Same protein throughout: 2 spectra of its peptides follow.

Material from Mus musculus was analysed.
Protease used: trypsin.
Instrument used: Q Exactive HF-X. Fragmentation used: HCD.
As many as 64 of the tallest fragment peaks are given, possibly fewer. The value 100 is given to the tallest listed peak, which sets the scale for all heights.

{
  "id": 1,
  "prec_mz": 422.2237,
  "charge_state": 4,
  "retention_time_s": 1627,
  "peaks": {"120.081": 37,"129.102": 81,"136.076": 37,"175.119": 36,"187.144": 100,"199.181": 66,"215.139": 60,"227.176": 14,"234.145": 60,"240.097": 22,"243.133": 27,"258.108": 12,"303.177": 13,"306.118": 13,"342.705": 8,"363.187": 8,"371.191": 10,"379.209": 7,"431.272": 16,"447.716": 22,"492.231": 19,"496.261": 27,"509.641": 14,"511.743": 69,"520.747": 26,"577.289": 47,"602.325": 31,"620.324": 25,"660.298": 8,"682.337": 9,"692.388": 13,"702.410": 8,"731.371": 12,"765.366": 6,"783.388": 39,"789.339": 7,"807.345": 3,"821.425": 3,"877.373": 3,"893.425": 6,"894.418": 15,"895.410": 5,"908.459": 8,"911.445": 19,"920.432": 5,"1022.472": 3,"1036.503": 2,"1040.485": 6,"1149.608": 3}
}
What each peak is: 175.119 y1; 303.177 y2; 431.272 y3; 692.388 y5; 821.425 y6; 908.459 y7; 1036.503 y8; 1149.608 y9; 215.139 b2; 187.144 a2; 379.209 internal-HLQ; 120.081 Imm-F
Proposed peptides:
#1 TIQGHLQSENFKQR 0.99

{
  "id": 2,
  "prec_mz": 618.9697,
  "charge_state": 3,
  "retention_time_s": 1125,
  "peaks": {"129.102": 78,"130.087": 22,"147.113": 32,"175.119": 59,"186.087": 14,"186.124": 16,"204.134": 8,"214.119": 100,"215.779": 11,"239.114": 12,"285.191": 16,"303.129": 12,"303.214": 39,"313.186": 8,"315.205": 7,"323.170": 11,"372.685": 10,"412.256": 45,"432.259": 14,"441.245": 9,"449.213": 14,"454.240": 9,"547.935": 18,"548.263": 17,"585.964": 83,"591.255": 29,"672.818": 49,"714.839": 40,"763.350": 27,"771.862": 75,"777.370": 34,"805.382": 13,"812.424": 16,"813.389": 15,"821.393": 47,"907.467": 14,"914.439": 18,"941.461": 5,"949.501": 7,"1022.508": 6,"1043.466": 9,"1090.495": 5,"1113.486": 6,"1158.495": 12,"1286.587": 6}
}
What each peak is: 175.119 y1; 303.214 y2; 432.259 y3; 777.370 y6; 914.439 y7; 1043.466 y8; 1158.495 y9; 1286.587 y10; 714.839 y12 2+; 771.862 y13 2+; 821.393 y14 2+; 547.935 y14 3+; 214.119 b3; 313.186 b4; 812.424 b9; 941.461 b10; 449.213 y7-NH3 2+; 763.350 y13-NH3 2+; 186.124 a3; 285.191 a4; 186.087 internal-NA
Proposed peptides:
#1 GGVVNAAKDEHETDEKR 0.99

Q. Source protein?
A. U2 snRNP-associated SURP motif-containing protein (U2surp, Q6NV83).

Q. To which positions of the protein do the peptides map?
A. GGVVNAAKDEHETDEKR (138-154), TIQGHLQSENFKQR (636-649).

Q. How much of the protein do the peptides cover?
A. Residue count: 31 covered of 1029 total (3%).